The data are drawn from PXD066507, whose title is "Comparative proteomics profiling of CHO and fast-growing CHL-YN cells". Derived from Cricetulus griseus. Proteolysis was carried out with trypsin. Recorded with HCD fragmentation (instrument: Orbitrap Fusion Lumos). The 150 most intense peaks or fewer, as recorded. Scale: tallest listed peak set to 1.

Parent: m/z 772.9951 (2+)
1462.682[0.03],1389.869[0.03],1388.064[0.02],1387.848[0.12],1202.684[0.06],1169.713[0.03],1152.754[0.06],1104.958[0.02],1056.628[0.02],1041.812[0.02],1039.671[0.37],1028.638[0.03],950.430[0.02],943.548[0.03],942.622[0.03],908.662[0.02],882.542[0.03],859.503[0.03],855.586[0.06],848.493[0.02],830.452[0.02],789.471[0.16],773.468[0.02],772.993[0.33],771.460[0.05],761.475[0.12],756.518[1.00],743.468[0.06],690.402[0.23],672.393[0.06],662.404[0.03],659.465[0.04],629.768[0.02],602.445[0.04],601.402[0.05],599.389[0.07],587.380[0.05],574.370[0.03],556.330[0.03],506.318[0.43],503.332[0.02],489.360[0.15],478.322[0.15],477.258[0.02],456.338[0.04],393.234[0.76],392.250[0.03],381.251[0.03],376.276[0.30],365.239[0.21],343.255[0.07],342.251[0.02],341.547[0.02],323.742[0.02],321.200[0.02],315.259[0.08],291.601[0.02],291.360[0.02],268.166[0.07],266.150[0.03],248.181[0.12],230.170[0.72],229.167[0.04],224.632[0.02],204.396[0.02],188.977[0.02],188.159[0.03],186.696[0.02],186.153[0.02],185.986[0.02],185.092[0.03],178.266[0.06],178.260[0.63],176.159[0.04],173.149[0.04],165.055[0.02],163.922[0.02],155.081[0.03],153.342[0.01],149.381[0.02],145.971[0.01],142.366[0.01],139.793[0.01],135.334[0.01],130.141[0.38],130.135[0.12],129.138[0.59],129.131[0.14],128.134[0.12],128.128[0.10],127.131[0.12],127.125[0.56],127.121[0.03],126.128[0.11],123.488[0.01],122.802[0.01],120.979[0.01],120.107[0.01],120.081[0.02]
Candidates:
1) (tmt)-YLPSVPGLLK(tmt), probability 99%
Theoretical neutral mass: 1543.9743 Da; Precursor error: +0.8 ppm; Bonds covered: 9 of 9; Neutral mass: 1543.976 Da; Order taken from the database: none
Labelled peaks: 376.276 (y1); 489.360 (y2); 602.445 (y3); 659.465 (y4); 756.518 (y5); 855.586 (y6); 942.622 (y7); 1039.671 (y8); 1152.754 (y9); 393.234 (b1); 506.318 (b2); 690.402 (b4); 789.471 (b5); 943.548 (b7); 1056.628 (b8); 1169.713 (b9); 672.393 (b4-18); 365.239 (a1); 478.322 (a2); 662.404 (a4); 761.475 (a5); 1028.638 (a8); 772.993 (p^2+); 155.081 (PG internal); 185.092 (PS internal); 268.166 (PGL internal); 381.251 (PGLL internal); 230.170 (cleaved tag); 126.128 (reporter); 127.121 (reporter); 127.125 (reporter); 127.131 (reporter); 128.128 (reporter); 128.134 (reporter); 129.131 (reporter); 129.138 (reporter); 130.135 (reporter); 130.141 (reporter)